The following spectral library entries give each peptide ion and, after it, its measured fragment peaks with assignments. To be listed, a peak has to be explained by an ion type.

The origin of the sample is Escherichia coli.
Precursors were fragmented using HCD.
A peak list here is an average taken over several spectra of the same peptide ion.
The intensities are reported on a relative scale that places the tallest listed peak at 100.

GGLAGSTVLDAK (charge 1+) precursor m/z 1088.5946
m/z:129.1028 i:11 ion:y1-H2O+
m/z:147.1116 i:12 ion:y1+
m/z:218.1498 i:69 ion:y2+
m/z:228.1345 i:17 ion:b3+
m/z:299.1710 i:23 ion:b4+
m/z:328.1933 i:17 ion:a5+
m/z:333.1771 i:21 ion:y3+
m/z:356.1925 i:11 ion:b5+
m/z:425.2121 i:22 ion:b6-H2O+
m/z:443.2292 i:21 ion:b6+
m/z:446.2617 i:100 ion:y4+
m/z:526.2593 i:40 ion:b7-H2O+
m/z:544.2674 i:13 ion:b7+
m/z:545.3273 i:41 ion:y5+
m/z:615.3467 i:15 ion:a8+
m/z:625.3292 i:64 ion:b8-H2O+
m/z:643.3331 i:20 ion:b8+
m/z:646.3760 i:19 ion:y6+
m/z:790.4313 i:18 ion:y8+
m/z:871.4534 i:19 ion:b10+
m/z:1070.5710 i:13 ion:precursor-H2O+
Estimated confidence: firm